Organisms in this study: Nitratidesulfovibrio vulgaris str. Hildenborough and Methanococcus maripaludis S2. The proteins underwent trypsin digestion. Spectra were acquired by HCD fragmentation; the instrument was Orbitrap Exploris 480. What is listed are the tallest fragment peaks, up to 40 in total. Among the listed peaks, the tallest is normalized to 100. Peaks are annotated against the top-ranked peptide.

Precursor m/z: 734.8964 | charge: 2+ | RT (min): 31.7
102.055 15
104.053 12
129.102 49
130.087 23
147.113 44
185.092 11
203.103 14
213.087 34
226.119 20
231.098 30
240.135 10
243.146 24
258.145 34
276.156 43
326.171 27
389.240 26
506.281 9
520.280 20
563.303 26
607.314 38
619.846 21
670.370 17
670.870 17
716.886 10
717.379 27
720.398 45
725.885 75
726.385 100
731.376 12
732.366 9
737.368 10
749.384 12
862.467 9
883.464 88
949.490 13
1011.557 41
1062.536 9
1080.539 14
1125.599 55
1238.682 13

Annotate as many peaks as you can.
ion	m/z
y(1) +K	147.113
y(2) +E	276.156
y(3) +L	389.240
y(4) +M	520.280
y(5) +S	607.314
y(6) +L	720.398
y(7) +Y	883.464
y(8) +K	1011.557
y(8)^2+	506.281
y(9) +N	1125.599
y(9)^2+	563.303
y(10) +I	1238.682
y(10)^2+	619.846
y(11)^2+ +T	670.370
b(2) +ET	231.098
b(6)	749.384
b(7) +L	862.467
b(9) +SM	1080.539
y(1)-H2O	129.102
y(1)-NH3	130.087
y(2)-H2O	258.145
b(2)-H2O	213.087
b(3)-H2O	326.171
b(6)-H2O	731.376
b(9)-H2O	1062.536
a(1)	102.055
a(2)	203.103
prec-H2O^2+	725.885
internal NK	243.146
Imm-M	104.053
y(11)^2+ M+1	670.870
prec-H2O^2+ M+1	726.385

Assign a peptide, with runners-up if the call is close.
ETINKYLSMLEK
Chance of being right: 0.99